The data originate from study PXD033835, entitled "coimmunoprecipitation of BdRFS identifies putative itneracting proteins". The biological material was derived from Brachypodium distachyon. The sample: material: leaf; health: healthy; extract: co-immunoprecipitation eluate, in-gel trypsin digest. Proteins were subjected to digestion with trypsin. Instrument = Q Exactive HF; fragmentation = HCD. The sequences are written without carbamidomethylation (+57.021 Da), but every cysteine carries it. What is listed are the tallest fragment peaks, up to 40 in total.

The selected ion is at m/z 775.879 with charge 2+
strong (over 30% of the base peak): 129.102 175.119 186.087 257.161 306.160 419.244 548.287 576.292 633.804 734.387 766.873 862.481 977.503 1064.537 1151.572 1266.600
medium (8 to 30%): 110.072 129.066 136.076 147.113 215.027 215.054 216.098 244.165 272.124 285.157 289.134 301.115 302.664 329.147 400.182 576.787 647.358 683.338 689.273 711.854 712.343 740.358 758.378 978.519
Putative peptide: AGGVDSSDKSVEIMR - secure
Mods: none
Formula: C62H107N19O25S
Backbone bonds with an ion: 14 of 14
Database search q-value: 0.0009
Protein: Ferredoxin-thioredoxin reductase catalytic chain, chloroplastic (LOC100829821, I1HVX5)
Location: 34-48
Organism: Brachypodium distachyon
Precursor neutral mass: 1549.743 Da
Peptide ends: one end was not made by the enzyme
Residues whose order the peaks leave open: none
Marked peaks:
| m/z | ion |
|---|---|
| 175.119 | y(1) +R |
| 306.160 | y(2) +M |
| 419.244 | y(3) +I |
| 548.287 | y(4) +E |
| 647.358 | y(5) +V |
| 734.387 | y(6) +S |
| 862.481 | y(7) +K |
| 977.503 | y(8) +D |
| 1064.537 | y(9) +S |
| 1151.572 | y(10) +S |
| 576.292 | y(10)²⁺ |
| 1266.600 | y(11) +D |
| 633.804 | y(11)²⁺ |
| 683.338 | y(12)²⁺ +V |
| 711.854 | y(13)²⁺ +G |
| 740.358 | y(14)²⁺ +G |
| 129.066 | b(2) +AG |
| 186.087 | b(3) +G |
| 285.157 | b(4) +V |
| 400.182 | b(5) +D |
| 689.273 | b(8) +SSD |
| 289.134 | y(2)-NH3 |
| 257.161 | a(4) |
| 766.873 | precursor-H2O²⁺ |
| 272.124 | internal GVD |
| 329.147 | internal GGVD |